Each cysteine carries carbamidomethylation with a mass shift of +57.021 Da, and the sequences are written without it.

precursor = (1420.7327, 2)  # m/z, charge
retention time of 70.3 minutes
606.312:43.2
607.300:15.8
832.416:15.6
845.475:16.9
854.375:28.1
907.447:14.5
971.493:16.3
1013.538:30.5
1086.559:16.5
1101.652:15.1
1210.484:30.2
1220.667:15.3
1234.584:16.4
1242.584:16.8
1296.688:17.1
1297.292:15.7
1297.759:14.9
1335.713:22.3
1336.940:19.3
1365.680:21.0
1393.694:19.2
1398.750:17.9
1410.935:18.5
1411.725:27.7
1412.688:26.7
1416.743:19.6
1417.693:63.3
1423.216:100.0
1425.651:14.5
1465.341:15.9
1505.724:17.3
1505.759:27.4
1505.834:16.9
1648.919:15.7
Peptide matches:
* SVLYTDSAVAGEAAGISM[Oxidation]GLLLVGTATEK (confidence 60%)
Peak annotations:
606.312 y6
1101.652 y11
1335.713 y13
1505.834 y15
1505.759 b16
1411.725 precursor-18^2

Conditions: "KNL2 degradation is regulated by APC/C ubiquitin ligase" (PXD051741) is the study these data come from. The sample was prepared from Arabidopsis thaliana. The study asks how the kinetochore protein KNL2 is degraded in Arabidopsis and tests the role of the APC/C ubiquitin ligase. Tagged KNL2 was affinity-purified from Arabidopsis suspension cells, and the co-purified proteins were identified by gel-based LC-MS/MS to find interaction partners, including ubiquitin-pathway proteins. Sample conditions: extract: IgG bead affinity purification, in-gel tryptic digest. Enzyme: trypsin. Measurements were performed with maXis as the instrument.